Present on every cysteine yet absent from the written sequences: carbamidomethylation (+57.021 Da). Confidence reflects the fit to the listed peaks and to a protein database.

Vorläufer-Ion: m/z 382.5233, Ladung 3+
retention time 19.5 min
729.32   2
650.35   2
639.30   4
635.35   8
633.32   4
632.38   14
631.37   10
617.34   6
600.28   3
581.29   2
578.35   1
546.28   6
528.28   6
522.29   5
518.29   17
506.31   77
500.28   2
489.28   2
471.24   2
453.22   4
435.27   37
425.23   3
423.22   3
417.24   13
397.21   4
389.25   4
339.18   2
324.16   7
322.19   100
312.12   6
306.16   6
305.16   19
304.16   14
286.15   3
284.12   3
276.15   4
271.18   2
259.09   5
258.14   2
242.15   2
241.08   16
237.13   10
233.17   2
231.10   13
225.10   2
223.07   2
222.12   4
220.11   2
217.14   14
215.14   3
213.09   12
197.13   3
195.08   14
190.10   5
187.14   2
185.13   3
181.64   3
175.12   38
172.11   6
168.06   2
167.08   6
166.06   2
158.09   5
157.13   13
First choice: VHSFEELER (prob. 0.99)
PTMs: none; Elemental formula: C50H76N14O17; Explained intensity: 20%; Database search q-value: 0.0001; Protein match: Protein MON2 (MON2, P48563); Species: Saccharomyces cerevisiae; Residues the ladder does not order: V1-H2
Ions assigned: 158.09: y1-NH3 | 175.12: y1 | 237.13: b2 | 286.15: y2-H2O | 304.16: y2 | 306.16: b3-H2O | 324.16: b3 | 417.24: y3 | 453.22: b4-H2O | 471.24: b4 | 528.28: y4-H2O | 546.28: y4 | 600.28: b5 | 729.32: b6

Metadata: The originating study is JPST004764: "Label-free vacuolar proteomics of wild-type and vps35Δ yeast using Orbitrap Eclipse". The sample analysed here came from Saccharomyces cerevisiae. Sample conditions: strain: BY4741; material: isolated vacuoles; genotype: vps35 deletion; time: stationary phase. Enzyme: trypsin. MS2 spectra: HCD, acquired on Orbitrap Eclipse.